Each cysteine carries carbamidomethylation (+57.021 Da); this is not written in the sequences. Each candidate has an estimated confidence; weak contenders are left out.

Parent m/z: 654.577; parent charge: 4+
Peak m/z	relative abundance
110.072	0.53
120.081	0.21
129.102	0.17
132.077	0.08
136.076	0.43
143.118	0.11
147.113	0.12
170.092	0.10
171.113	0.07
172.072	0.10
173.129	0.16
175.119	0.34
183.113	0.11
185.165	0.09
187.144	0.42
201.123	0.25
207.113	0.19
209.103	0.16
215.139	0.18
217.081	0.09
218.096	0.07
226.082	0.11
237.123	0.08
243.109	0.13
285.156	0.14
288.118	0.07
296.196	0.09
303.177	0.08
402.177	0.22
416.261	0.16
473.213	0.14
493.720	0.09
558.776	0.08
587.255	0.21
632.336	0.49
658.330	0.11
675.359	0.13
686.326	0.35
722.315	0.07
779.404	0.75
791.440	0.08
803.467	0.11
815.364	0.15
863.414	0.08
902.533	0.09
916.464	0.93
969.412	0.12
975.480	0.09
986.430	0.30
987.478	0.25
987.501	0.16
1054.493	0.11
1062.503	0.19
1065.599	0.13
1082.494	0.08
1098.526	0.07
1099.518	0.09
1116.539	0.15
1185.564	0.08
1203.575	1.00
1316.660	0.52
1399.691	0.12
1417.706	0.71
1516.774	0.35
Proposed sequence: TYHANVENGLVTLSEAHFSELQR (prob. 0.99)
PTMs: none
Elemental formula: C114H175N33O38
Theoretical neutral mass: 2614.2776 Da
Cleavages seen: 18 of 22
Neutral mass: 2614.279 Da
Order not fixed by the main ion series: T1-H3, N8-G9, S19-E20
Ion assignments: y1 175.119; y2 303.177; y3 416.261; y5 632.336; y6 779.404; y7 916.464; y8 987.501; y9 1116.539; y9^2 558.776; y10 1203.575; y11 1316.660; y12 1417.706; y13 1516.774; b3 402.177; b4 473.213; b5 587.255; b6 686.326; b7 815.364; b9 986.430; b9^2 493.720; b10 1099.518; y9-H2O 1098.526; y10-H2O 1185.564; y12-H2O 1399.691; b9-NH3 969.412; b10-NH3 1082.494; a2 237.123; a6 658.330; int GL-CO 143.118; int GL 171.113; int NG 172.072; int VT-CO 173.129; int VT-H2O 183.113; int TL-CO 187.144; int VT 201.123; int HA 209.103; int TL 215.139; int SE 217.081; int ANV 285.156; int SEA 288.118; immonium H 110.072; immonium F 120.081; immonium Y 136.076

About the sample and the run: The study covers Spodoptera frugiperda and Trichoplusia ni. Sample conditions: strain: Sf21; material: cells; extract: tryptic peptides, high pH reversed-phase prefractionated; method: MaxQuant Andromeda peak list, HCD FTMS. enzyme=trypsin. Multiply charged fragments may be listed at their singly charged m/z, since the data were charge-deconvoluted.